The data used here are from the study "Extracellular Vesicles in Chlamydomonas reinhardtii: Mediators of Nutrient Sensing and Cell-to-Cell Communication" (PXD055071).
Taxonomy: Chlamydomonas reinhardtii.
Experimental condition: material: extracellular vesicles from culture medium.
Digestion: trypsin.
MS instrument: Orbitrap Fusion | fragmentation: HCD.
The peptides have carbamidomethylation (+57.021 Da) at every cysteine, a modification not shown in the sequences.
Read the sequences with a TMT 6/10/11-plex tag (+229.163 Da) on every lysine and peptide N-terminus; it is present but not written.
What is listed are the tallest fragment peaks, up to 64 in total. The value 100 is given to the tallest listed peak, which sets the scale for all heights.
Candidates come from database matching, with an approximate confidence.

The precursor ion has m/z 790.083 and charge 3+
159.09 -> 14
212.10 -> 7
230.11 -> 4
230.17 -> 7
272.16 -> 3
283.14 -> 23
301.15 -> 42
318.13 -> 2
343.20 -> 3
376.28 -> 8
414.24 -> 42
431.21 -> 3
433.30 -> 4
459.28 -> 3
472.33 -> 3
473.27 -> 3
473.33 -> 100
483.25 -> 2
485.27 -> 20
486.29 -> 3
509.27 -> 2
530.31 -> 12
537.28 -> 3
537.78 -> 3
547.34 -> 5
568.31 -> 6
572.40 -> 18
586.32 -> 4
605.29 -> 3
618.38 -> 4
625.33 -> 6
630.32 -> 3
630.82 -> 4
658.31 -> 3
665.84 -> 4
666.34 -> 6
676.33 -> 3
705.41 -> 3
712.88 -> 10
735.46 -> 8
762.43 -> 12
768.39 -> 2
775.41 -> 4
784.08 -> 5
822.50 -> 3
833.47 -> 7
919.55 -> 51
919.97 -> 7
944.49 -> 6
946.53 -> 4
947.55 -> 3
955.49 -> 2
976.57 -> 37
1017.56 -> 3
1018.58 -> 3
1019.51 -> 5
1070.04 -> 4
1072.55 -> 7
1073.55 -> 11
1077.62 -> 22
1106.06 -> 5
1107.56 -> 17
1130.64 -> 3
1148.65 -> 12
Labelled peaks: none
Matches: none found